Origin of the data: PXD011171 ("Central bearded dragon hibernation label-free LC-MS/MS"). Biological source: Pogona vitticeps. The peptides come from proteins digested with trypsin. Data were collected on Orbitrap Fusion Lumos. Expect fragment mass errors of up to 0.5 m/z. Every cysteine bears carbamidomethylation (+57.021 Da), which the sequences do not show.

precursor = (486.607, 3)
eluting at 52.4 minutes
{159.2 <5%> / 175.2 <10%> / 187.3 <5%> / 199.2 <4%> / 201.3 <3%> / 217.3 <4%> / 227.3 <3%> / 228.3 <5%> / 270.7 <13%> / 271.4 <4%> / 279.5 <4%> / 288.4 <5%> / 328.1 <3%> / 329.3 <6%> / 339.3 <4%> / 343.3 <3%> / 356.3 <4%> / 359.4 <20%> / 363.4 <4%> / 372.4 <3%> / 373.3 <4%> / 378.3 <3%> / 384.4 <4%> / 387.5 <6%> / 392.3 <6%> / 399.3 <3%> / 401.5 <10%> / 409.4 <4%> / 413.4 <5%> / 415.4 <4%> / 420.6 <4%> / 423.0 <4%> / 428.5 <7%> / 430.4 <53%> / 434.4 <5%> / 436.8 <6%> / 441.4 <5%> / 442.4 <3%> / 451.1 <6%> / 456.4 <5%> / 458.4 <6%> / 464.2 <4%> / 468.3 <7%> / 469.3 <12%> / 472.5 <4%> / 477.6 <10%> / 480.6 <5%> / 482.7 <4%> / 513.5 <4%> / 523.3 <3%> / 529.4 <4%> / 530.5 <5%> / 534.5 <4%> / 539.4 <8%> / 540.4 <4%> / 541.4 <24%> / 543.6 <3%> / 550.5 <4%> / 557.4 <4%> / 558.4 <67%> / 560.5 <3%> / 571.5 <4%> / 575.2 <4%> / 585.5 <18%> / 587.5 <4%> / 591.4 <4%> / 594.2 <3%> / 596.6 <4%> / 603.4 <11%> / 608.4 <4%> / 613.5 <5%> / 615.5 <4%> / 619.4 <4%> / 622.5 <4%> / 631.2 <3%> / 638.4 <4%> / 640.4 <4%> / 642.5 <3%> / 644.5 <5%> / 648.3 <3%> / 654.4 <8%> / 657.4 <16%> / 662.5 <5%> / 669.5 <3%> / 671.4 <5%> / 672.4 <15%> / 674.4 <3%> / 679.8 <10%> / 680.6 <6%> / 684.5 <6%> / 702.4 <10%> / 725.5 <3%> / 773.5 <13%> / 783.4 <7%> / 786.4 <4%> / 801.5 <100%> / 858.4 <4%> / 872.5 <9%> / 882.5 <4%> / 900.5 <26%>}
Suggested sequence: VSRLESEVQAAIR
Confidence in the match: 99%
Other candidates: none in contention
PTMs: none; Intensity explained: 50%; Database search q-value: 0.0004; Protein match: Sidoreflexin (SFXN3, A0ABM5G269); Position in protein: 340-352; Taxon: Pogona vitticeps; Measured neutral mass: 1456.799 Da; Order taken from the database: S2-R3
Ion assignments: {"y1 +R": 175.2, "y2 +I": 288.4, "y3 +A": 359.4, "y4 +A": 430.4, "y5 +Q": 558.4, "y6 +V": 657.4, "y7 +E": 786.4, "y12++": 679.8, "b3 +VSR": 343.3, "b4 +L": 456.4, "b5 +E": 585.5, "b6 +S": 672.4, "b7 +E": 801.5, "b7++": 401.5, "b8 +V": 900.5, "a2": 159.2, "a7": 773.5, "y5-NH3 or b10-H2O++": 541.4}